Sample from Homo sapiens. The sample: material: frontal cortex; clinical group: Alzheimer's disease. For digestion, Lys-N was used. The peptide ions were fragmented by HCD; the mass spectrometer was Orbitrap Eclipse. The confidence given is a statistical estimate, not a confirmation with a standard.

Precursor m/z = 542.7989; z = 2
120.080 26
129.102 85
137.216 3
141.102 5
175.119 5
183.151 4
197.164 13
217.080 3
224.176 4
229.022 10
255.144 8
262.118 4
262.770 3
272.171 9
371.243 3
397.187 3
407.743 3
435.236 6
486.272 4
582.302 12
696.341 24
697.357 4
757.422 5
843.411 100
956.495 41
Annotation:
- 120.08: F immonium
- 175.12: y1
- 224.18: b2-18
- 255.14: y2-17
- 262.12: int. FN
- 272.17: y2
- 371.24: b3-18
- 435.24: y3
- 486.27: b4-17
- 582.30: y4
- 696.34: y5
- 843.41: y6
- 956.50: y7
Best match: KIFNFYPR
Confidence in the match: high
Modified residues: none; Precursor mass error: -3.0 ppm; Share of listed intensity explained: 64%; Bonds covered: 7 of 7; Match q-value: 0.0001; From protein: Dihydropyrimidinase-related protein 4 (DPYSL4, O14531); Order not fixed by the main ion series: none